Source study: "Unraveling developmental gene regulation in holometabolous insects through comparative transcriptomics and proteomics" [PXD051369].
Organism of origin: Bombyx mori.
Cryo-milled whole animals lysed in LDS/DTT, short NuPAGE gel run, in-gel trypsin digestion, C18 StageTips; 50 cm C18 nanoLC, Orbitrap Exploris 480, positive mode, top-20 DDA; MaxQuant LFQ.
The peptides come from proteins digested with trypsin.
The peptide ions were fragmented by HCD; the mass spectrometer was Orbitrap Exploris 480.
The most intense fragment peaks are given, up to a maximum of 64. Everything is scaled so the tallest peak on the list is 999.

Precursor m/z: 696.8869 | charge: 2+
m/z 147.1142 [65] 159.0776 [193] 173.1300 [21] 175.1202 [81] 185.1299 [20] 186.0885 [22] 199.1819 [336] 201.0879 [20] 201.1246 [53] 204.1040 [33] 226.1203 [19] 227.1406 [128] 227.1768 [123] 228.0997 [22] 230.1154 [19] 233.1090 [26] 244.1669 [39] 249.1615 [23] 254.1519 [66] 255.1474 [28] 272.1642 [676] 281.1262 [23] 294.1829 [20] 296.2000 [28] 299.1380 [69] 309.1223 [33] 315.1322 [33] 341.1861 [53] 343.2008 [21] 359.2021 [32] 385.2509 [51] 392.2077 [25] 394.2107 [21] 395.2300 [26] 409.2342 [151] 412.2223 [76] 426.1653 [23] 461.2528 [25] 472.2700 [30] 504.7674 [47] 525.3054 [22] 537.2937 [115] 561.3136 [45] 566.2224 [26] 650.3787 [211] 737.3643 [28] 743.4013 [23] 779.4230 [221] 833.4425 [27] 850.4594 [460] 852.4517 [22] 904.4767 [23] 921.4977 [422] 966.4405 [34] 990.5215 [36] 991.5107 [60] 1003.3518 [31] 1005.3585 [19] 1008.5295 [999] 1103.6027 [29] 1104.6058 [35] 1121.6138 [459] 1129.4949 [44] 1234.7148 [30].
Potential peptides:
- SAILSAAELQHPR	99%
Molecular formula: C60H101N19O19 | Theoretical neutral mass: 1391.7521 Da | Cleavages seen: 11 of 12 | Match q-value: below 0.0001 | Observed mass: 1391.759 Da | Stretches of unproven order: S1-A2
Explained peaks: 159.0776 b2, 173.1300 internal LS-CO, 175.1202 y1, 185.1299 internal AI, 199.1819 internal IL-CO, 201.0879 internal AE, 201.1246 internal LS, 227.1768 internal IL, 230.1154 internal SAA, 244.1669 a3, 254.1519 b3-H2O, 255.1474 y2-NH3, 272.1642 b3, 343.2008 internal LSAA, 385.2509 b4, 392.2077 y3-NH3, 409.2342 y3, 461.2528 y8 2+, 504.7674 y9 2+, 525.3054 b6-H2O, 537.2937 y4, 561.3136 y10 2+, 650.3787 y5, 743.4013 b8, 779.4230 y6, 850.4594 y7, 904.4767 y8-NH3, 921.4977 y8, 990.5215 y9-H2O, 991.5107 y9-NH3, 1008.5295 y9, 1103.6027 b11-H2O, 1104.6058 b11-H2O M+1, 1121.6138 b11